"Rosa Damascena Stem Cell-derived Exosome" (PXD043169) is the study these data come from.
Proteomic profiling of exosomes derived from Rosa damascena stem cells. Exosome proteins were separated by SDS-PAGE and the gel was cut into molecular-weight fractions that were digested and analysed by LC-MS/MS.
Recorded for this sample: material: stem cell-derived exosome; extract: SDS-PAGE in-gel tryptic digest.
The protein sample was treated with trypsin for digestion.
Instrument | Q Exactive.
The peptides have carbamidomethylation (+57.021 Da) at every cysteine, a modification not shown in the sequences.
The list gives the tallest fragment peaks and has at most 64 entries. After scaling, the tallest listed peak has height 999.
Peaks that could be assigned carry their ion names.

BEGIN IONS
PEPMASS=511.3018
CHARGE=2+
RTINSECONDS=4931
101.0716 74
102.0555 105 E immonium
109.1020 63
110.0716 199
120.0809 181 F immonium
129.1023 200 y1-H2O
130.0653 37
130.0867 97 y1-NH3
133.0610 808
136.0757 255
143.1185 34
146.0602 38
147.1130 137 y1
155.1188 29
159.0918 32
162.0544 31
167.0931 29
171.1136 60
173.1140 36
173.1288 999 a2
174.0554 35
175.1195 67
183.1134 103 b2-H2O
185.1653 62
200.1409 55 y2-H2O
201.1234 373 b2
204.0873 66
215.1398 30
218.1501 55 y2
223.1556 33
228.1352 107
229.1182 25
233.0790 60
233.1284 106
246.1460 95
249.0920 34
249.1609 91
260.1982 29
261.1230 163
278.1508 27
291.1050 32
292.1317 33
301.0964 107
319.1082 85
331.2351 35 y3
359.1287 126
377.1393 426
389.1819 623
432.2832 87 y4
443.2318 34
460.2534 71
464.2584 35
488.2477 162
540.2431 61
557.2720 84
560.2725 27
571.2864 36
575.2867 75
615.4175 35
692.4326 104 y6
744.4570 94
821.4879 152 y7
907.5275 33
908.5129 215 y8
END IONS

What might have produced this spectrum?
LSEFLTLAK 0.99

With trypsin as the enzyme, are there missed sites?
The peptide contains none.

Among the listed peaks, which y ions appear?
y1, y2, y3, y4, y6, y7 and y8.

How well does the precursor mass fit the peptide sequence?
The expected m/z is 511.3001, making the error +3.4 ppm.